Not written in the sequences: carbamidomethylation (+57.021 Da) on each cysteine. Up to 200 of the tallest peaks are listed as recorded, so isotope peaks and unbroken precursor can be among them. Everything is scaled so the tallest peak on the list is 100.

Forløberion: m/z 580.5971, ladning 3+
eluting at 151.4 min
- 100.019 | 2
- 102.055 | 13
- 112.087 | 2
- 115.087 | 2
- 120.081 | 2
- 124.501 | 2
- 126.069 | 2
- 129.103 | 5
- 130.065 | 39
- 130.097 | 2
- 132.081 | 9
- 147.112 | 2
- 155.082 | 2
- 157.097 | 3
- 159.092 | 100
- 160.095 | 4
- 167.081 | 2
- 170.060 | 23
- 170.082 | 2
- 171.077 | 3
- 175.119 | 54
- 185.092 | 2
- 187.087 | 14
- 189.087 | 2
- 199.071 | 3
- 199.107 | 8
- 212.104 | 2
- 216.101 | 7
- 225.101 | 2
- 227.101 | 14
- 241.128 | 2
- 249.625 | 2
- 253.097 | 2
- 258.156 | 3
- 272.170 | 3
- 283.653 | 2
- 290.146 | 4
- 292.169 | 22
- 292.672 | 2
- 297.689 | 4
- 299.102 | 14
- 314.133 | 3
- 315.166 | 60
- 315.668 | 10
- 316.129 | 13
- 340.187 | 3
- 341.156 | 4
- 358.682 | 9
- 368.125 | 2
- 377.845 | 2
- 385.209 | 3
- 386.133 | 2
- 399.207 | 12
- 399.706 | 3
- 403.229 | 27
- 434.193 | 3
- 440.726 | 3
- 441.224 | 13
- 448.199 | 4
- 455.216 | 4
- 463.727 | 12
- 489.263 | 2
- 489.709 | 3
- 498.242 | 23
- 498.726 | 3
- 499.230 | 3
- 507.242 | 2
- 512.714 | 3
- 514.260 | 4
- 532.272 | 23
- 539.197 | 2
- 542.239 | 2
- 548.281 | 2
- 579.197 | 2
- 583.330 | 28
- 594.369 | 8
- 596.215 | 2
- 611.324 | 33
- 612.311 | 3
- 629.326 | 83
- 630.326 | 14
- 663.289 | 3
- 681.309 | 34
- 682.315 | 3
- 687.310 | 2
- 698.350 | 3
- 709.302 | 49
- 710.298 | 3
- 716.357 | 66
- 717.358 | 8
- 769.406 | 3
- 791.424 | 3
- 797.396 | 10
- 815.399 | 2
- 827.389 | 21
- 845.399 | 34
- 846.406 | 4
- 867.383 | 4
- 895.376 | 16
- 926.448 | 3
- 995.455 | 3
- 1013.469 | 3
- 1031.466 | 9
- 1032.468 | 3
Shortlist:
- TRNS[+79.9663]GIWESPELDR, probability 95%
- T[+79.9663]RNSGIWESPELDR, probability 5%
Mods: phosphorylation on S4; Elemental formula: C70H111N22O28P; Intensity explained: 74%; Bonds covered: 11 of 13; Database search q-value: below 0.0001; Protein: Rho guanine nucleotide exchange factor 11 (ARHGEF11, O15085); Taxon: Homo sapiens; Residues the ladder does not order: T1-R2, N3-S4
Fragment matches for the leading candidate:
* 102.055 = immonium E
* 112.087 = immonium R-NH3
* 157.097 = int SP-CO
* 159.092 = immonium W
* 160.095 = immonium W iso1
* 167.081 = int SP-H2O
* 175.119 = y1
* 185.092 = int SP
* 199.107 = int PE-CO
* 227.101 = int PE
* 241.128 = b2-NH3
* 249.625 = b5-H3PO4++
* 258.156 = b2
* 290.146 = y2
* 314.133 = int ESP
* 315.166 = y5++
* 315.668 = y5++ iso1
* 316.129 = int WE
* 340.187 = int PEL
* 358.682 = y6++
* 399.207 = b7-H3PO4++
* 399.706 = b7-H3PO4++ iso1
* 403.229 = y3
* 441.224 = b4-H3PO4
* 448.199 = b7++
* 455.216 = int PELD
* 463.727 = b8-H3PO4++
* 498.242 = b5-H3PO4
* 507.242 = b9-H3PO4++
* 512.714 = b8++
* 514.260 = y4-H2O
* 532.272 = y4
* 539.197 = b4
* 596.215 = b5
* 611.324 = b6-H3PO4
* 629.326 = y5
* 630.326 = y5 iso1
* 681.309 = a6
* 682.315 = a6 iso1
* 698.350 = y6-H2O
* 709.302 = b6
* 716.357 = y6
* 717.358 = y6 iso1
* 827.389 = y7-H2O
* 845.399 = y7
* 846.406 = y7 iso1
* 867.383 = a7
* 895.376 = b7
* 926.448 = b8-H3PO4

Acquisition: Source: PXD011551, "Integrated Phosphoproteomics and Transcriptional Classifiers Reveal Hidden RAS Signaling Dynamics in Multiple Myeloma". The specimen is from Homo sapiens. Cells lysed in guanidine HCl, trypsin digested, desalted on C18, phosphopeptides enriched by Fe3+-IMAC; nanoLC 3.5 h gradient on C18, Q Exactive Plus, data-dependent HCD, label-free. Experimental condition: health: multiple myeloma; strain: AMO-1; extract: phosphopeptide enrichment (Fe3+-IMAC). The peptides come from proteins digested with trypsin. Mass spectrometer Q Exactive Plus, fragmentation HCD.